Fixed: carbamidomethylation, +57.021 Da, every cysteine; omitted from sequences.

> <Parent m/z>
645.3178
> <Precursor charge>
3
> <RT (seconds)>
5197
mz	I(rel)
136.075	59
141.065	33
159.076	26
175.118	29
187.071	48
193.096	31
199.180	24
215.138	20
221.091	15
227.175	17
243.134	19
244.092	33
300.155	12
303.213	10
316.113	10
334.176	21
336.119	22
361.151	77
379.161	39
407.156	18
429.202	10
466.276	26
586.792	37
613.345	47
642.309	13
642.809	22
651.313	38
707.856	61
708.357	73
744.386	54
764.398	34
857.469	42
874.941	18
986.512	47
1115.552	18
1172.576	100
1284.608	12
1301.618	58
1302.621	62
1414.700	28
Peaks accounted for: 175.118 = y1 +R, 303.213 = y2 +K, 466.276 = y3 +Y, 613.345 = y4 +F, 744.386 = y5 +M, 857.469 = y6 +L, 986.512 = y7 +E, 1115.552 = y8 +E, 1172.576 = y9 +G, 586.792 = y9^2, 1301.618 = y10 +E, 651.313 = y10^2, 1414.700 = y11 +L, 707.856 = y11^2, 764.398 = y12^2 +I, 187.071 = b2 +AD, 244.092 = b3 +G, 407.156 = b4 +Y, 642.309 = y10-H2O^2, 159.076 = a2, 379.161 = a4, 193.096 = internal-GY-CO, 199.180 = internal-IL-CO, 215.138 = internal-LE-CO, 221.091 = internal-GY, 227.175 = internal-IL, 243.134 = internal-LE, 300.155 = internal-LEG, 316.113 = internal-EGE, 334.176 = internal-GYI, 336.119 = internal-DGY, 136.075 = imm(Y), 708.357 = y11^2 isotope, 1302.621 = y10 isotope
Candidate: ADGYILEGEELMFYKR
Certainty: confident, 99%
Chemical formula: C88H132N20O27S | Backbone bonds with an ion: 14 of 15 | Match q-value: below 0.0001 | Species: Toxoplasma gondii | Observed mass: 1932.932 Da | Residues whose order the peaks leave open: A1-D2

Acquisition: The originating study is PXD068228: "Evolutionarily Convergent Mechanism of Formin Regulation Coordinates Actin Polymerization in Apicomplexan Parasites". Species of origin: Toxoplasma gondii ME49. Conditions of this sample: strain: ME49; extract: in-gel tryptic digest. The sample was digested using trypsin. MS used: Orbitrap Eclipse.